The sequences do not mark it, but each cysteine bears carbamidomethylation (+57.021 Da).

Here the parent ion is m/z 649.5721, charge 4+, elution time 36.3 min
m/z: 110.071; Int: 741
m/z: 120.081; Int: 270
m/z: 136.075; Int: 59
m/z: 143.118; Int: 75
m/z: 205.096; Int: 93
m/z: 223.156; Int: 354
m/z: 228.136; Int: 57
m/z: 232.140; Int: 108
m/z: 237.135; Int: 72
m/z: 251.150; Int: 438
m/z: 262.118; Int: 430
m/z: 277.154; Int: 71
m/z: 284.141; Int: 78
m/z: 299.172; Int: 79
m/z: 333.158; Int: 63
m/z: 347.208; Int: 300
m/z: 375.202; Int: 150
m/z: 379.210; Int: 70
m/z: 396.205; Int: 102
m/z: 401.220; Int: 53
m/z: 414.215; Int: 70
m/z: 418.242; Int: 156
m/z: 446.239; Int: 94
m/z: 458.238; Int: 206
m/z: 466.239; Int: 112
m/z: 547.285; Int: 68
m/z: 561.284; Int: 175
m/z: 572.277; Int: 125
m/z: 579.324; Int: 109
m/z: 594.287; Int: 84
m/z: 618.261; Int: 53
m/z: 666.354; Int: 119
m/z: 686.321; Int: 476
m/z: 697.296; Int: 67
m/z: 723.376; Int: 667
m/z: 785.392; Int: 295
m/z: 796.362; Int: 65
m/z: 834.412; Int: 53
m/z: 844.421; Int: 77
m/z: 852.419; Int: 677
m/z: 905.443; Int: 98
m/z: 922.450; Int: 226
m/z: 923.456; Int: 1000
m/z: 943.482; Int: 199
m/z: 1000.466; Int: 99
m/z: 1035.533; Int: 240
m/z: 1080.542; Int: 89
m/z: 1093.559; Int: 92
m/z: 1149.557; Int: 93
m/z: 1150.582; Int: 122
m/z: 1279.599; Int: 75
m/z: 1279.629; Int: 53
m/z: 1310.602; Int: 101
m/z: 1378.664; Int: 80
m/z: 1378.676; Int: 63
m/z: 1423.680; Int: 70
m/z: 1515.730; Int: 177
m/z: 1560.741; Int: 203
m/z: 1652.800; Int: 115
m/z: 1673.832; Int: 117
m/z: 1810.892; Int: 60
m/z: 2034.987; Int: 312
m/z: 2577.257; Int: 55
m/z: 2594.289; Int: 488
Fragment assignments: Imm-H at 110.07, Imm-F at 120.08, Imm-Y at 136.08, a2 at 223.16, y2 at 232.14, int. VH at 237.14, b2 at 251.15, int. LY at 277.15, int. PW at 284.14, b3-H2O at 396.21, b3 at 414.22, y4 at 458.24, b4 at 561.28, y5 at 572.28, y6 at 686.32, y7 at 785.39, b6 at 844.42, y8 at 922.45, b7 at 943.48, y9 at 1035.53, b8 at 1080.54, y11 at 1279.60, y12 at 1378.68, y13 at 1515.73, b12 at 1560.74, y14 at 1652.80, b13 at 1673.83, b14 at 1810.89, y17 at 2034.99
Peptide: HLYFPWVHHVEDLHVNNPEGR
Certainty: 0.99
Mass error: +1.0 ppm
Share of listed intensity explained: 48%
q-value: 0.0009
Source protein: Vitellogenin-1 (A0A1Z5LIL2)
Observed mass: 2594.259 Da

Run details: Biological source: Ornithodoros moubata. Saliva of adult Ornithodoros moubata ticks was analysed separately for females and males to characterise the salivary proteome. Three biological replicate saliva pools per sex were run by label-free DDA LC-MS/MS. The sample: material: saliva; time: adult. Protein cleavage by trypsin. Note that the instrument was TripleTOF 6600.